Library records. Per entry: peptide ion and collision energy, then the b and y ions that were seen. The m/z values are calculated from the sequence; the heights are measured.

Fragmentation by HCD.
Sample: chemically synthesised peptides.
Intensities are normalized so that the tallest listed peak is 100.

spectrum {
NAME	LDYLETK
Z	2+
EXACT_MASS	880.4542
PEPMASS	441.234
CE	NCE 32
#m/z (Th)|Intensity|Annotation
147.113|23|y_1+
229.118|38|b_2+
248.160|87|y_2+
327.179|3|y_5++
377.203|35|y_3+
392.182|24|b_3+
490.287|39|y_4+
653.350|90|y_5+
768.377|100|y_6+
}

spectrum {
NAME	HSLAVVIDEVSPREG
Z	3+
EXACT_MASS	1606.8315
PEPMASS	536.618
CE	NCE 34
#m/z (Th)|Intensity|Annotation
225.098|11|b_2+
229.622|4|y_4++
254.648|1|b_5++
273.138|4|y_5++
304.182|4|b_6++
322.672|1|y_6++
338.182|10|b_3+
360.724|3|b_7++
361.183|4|y_3+
409.219|26|b_4+
458.236|41|y_4+
508.288|80|b_5+
545.268|100|y_5+
607.356|76|b_6+
644.336|47|y_6+
720.440|9|b_7+
773.379|26|y_7+
835.467|12|b_8+
888.406|47|y_8+
964.510|11|b_9+
1001.490|10|y_9+
}

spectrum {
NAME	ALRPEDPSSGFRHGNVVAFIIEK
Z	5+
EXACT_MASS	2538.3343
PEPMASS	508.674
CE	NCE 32
#m/z (Th)|Intensity|Annotation
147.113|66|y_1+
185.128|17|b_2+
276.155|30|y_2+
341.230|18|b_3+
341.680|15|b_6++
389.239|54|y_3+
484.244|12|b_13+++
502.324|24|y_4+
541.266|85|b_15+++
574.289|35|b_16+++
607.311|20|b_17+++
649.392|39|y_5+
682.352|100|b_6+
720.429|93|y_6+
725.863|14|b_13++
754.374|13|b_14++
811.395|49|b_15++
819.497|19|y_7+
860.929|13|b_16++
}

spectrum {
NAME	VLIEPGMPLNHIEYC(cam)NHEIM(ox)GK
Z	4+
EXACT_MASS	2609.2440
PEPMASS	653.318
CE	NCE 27
#m/z (Th)|Intensity|Annotation
147.113|1|y_1+
204.134|2|y_2+
213.160|40|b_2+
326.244|11|b_3+
351.170|1|y_3+
455.286|7|b_4+
464.254|1|y_4+
584.250|2|y_9++
593.296|2|y_5+
624.291|12|y_15+++
667.971|3|y_16+++
686.978|3|y_17+++
705.313|2|y_11++
719.329|100|y_18+++
762.343|6|y_19+++
800.038|2|y_20+++
830.864|3|y_13++
844.398|1|y_7+
935.932|19|y_15++
1029.963|3|y_17++
1078.490|9|y_18++
}

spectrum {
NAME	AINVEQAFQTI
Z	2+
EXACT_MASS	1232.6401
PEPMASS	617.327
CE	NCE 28
#m/z (Th)|Intensity|Annotation
132.102|53|y_1+
185.128|41|b_2+
233.150|100|y_2+
299.171|63|b_3+
361.208|14|y_3+
398.240|30|b_4+
655.341|11|b_6+
726.378|44|b_7+
873.446|19|b_8+
1001.505|20|b_9+
}

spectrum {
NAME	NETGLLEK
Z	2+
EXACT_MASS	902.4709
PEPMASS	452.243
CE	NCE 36
#m/z (Th)|Intensity|Annotation
147.113|100|y_1+
244.093|25|b_2+
276.155|80|y_2+
345.140|2|b_3+
389.239|92|y_3+
502.324|20|y_4+
559.345|75|y_5+
660.393|52|y_6+
789.435|6|y_7+
}

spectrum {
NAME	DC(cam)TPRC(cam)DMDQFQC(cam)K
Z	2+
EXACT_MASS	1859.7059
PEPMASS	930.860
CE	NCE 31
#m/z (Th)|Intensity|Annotation
147.113|18|y_1+
276.065|14|b_2+
307.143|87|y_2+
377.113|5|b_3+
435.202|19|y_3+
576.199|4|b_9++
582.270|25|y_4+
630.266|3|b_5+
640.229|11|b_10++
710.329|45|y_5+
713.763|10|b_11++
742.808|24|y_11++
777.792|3|b_12++
790.297|5|b_6+
793.331|13|y_12++
825.356|4|y_6+
857.807|5|b_13++
873.347|100|y_13++
905.324|31|b_7+
956.396|17|y_7+
1036.365|24|b_8+
1151.391|88|b_9+
1279.450|38|b_10+
1426.518|35|b_11+
1554.577|38|b_12+
1714.608|4|b_13+
}

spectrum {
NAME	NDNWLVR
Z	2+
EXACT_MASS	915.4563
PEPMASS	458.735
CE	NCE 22
#m/z (Th)|Intensity|Annotation
175.119|41|y_1+
230.077|69|b_2+
274.187|50|y_2+
344.120|14|b_3+
387.271|53|y_3+
530.199|9|b_4+
573.351|65|y_4+
643.283|7|b_5+
687.394|100|y_5+
802.421|36|y_6+
}

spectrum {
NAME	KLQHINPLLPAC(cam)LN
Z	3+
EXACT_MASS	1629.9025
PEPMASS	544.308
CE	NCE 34
#m/z (Th)|Intensity|Annotation
133.061|93|y_1+
242.186|1|b_2+
246.145|25|y_2+
254.156|1|b_4++
310.698|1|b_5++
367.719|13|b_6++
370.245|2|b_3+
406.175|4|y_3+
416.245|34|b_7++
472.787|71|b_8++
507.304|8|b_4+
529.329|100|b_9++
574.265|4|y_5+
577.856|14|b_10++
613.374|10|b_11++
620.388|8|b_5+
687.349|1|y_6+
693.390|4|b_12++
734.431|13|b_6+
831.484|2|b_7+
944.568|16|b_8+
1057.652|58|b_9+
1225.742|3|b_11+
}